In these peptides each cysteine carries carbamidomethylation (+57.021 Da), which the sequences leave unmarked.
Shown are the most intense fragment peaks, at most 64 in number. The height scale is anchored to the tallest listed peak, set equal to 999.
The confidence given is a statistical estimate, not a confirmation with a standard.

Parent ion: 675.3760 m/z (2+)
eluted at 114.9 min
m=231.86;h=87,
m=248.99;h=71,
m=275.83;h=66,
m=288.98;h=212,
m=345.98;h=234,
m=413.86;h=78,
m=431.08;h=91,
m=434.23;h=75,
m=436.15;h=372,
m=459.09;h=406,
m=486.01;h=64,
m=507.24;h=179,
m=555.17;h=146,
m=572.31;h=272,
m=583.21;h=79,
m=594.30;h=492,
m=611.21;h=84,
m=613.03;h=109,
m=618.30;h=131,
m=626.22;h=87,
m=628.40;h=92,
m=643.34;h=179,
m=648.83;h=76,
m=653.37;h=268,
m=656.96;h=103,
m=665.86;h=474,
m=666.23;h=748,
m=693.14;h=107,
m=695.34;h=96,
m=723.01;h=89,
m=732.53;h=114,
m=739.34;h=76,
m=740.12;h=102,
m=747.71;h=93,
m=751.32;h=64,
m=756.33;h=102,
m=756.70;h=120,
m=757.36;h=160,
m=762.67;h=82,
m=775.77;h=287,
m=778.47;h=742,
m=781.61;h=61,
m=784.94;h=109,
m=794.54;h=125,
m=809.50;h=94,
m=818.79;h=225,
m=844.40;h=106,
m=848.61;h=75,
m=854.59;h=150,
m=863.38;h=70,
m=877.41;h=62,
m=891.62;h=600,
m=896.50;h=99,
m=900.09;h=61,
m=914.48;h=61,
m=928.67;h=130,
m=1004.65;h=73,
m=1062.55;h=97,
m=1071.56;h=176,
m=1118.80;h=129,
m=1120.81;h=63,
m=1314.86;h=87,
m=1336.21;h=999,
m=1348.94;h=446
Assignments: 288.98 is y3; 436.15 is y4; 507.24 is y5; 594.30 is y6; 778.47 is y8; 891.62 is y9; 1004.65 is y10; 1118.80 is y11; 231.86 is b2; 345.98 is b3; 459.09 is b4; 572.31 is b5; 643.34 is b6; 756.33 is b7; 914.48 is b9; 555.17 is b5-NH3; 626.22 is b6-NH3; 739.34 is b7-NH3; 896.50 is b9-H2O; 431.08 is a4; 666.23 is prec-H2O++
Proposed sequence: CANIIALSAFAAK
Posterior probability: 0.99
Elemental formula: C60H100N16O17S | Theoretical neutral mass: 1348.7173 Da | Precursor error: +14.9 ppm | Intensity explained: 46% | From protein: KorC: pyruvate/ketoisovalerate ferredoxin oxidoreductase, gamma subunit (korC, K0NIS2) | Residues: 126-138 | Neutral mass: 1348.737 Da | Residues whose order the peaks leave open: C1-A2, A11-K13

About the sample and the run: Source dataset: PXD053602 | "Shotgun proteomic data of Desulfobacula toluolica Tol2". The analysed material came from Desulfobacula toluolica Tol2. The study compares proteomes of the sulfate-reducing bacterium Desulfobacula toluolica Tol2 grown on different organic substrates, as part of a comparative proteogenomic analysis of six Desulfobacteraceae members. Soluble proteins were analysed by gel-free shotgun proteomics for each substrate condition. Conditions of this sample: strain: Tol2; material: cells. The protein sample was treated with trypsin for digestion. Tandem mass spectra were obtained on Bruker Daltonics amaZon series. Fragment tolerance: 0.5 m/z.